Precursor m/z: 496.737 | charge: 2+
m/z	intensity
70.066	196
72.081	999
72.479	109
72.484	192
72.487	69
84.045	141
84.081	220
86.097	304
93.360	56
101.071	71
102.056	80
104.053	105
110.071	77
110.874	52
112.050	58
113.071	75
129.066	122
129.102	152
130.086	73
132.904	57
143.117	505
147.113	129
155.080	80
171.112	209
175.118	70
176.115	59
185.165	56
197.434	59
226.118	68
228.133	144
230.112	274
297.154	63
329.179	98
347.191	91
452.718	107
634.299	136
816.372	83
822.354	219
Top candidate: VAGMTADEAK [98%]
Modifications: none
Calculated monoisotopic mass: 991.4644 Da
Share of listed intensity explained: 62%
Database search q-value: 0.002
From protein: Ribonuclease Y (rny, A0A0K2GHX4)
Measured neutral mass: 991.459 Da
Residues the ladder does not order: V1-A2, T5-D7, E8-A9
Ion assignments: 72.081 (immonium V), 84.045 (immonium E-18), 84.081 (immonium K-17), 101.071 (internal AG-28), 102.056 (immonium E), 104.053 (immonium M), 129.066 (internal AG), 129.102 (y1-18), 130.086 (y1-17), 143.117 (a2), 147.113 (y1), 171.112 (b2), 228.133 (b3), 329.179 (y3-18), 347.191 (y3), 634.299 (y6), 822.354 (y8)

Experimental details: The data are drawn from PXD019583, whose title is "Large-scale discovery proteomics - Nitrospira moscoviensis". The specimen is from Nitrospira moscoviensis. Deep discovery proteomics of the nitrite-oxidizing bacterium Nitrospira moscoviensis grown on nitrite in a membrane bioreactor, to confirm expression of a genome-scale metabolic model. A soluble/whole-cell protein digest was split into 8 high pH reversed-phase fractions, and a membrane protein fraction was digested with five protease schemes; each was injected in duplicate. Sample conditions: run type: fraction series; strain: M-1; genome: NZ_CP011801.1; material: cells; medium: NOB mineral salts medium with nitrite; setting: membrane bioreactor, steady state; extract: soluble protein fraction, high pH reversed-phase fractionated; fraction: high pH fraction 1. Digested with trypsin. Tandem mass spectra were obtained on Q Exactive.